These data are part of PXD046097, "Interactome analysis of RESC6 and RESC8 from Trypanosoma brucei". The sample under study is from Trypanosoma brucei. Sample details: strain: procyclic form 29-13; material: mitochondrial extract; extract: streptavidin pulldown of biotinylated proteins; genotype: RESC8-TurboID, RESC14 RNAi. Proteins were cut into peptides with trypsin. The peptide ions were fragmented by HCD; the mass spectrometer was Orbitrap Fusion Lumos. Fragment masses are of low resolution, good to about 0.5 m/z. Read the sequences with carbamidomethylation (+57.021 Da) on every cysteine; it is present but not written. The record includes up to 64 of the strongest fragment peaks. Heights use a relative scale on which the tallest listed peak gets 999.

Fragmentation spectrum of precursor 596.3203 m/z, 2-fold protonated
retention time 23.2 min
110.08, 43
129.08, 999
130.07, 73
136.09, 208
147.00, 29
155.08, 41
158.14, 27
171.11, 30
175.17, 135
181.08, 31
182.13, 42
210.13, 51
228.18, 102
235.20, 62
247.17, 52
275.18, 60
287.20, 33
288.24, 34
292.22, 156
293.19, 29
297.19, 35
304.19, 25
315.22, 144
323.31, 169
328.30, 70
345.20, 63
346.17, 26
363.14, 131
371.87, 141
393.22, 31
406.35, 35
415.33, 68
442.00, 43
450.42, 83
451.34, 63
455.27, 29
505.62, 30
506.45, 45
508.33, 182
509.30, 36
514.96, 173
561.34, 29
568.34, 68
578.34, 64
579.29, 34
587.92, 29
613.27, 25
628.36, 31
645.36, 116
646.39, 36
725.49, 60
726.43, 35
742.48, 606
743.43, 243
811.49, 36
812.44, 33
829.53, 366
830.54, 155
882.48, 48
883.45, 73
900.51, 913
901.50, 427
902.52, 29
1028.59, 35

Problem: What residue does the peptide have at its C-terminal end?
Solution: Arginine, i.e. R.

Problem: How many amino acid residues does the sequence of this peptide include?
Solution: Number of residues: 10.

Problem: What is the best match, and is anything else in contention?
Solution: YKASPHGYIR [secure]

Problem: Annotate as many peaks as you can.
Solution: y(1) at 175.17 | y(2) at 288.24 | y(3) at 451.34 | y(4) at 508.33 | y(5) at 645.36 | y(5) 2+ at 323.31 | y(6) at 742.48 | y(6) 2+ at 371.87 | y(7) at 829.53 | y(7) 2+ at 415.33 | y(8) at 900.51 | y(9) at 1028.59 | y(9) 2+ at 514.96 | b(2) at 292.22 | b(3) at 363.14 | b(4) at 450.42 | y(1)-NH3 at 158.14 | y(5)-NH3 at 628.36 | y(6)-NH3 at 725.49 | y(7)-H2O at 811.49 | y(8)-H2O at 882.48 | y(8)-NH3 at 883.45 | b(2)-NH3 at 275.18 | b(3)-H2O at 345.20 | immonium H at 110.08 | y(4) M+1 at 509.30 | y(5) M+1 at 646.39 | y(6)-NH3 M+1 at 726.43 | y(6) M+1 at 743.43 | y(7) M+1 at 830.54 | y(8) M+1 at 901.50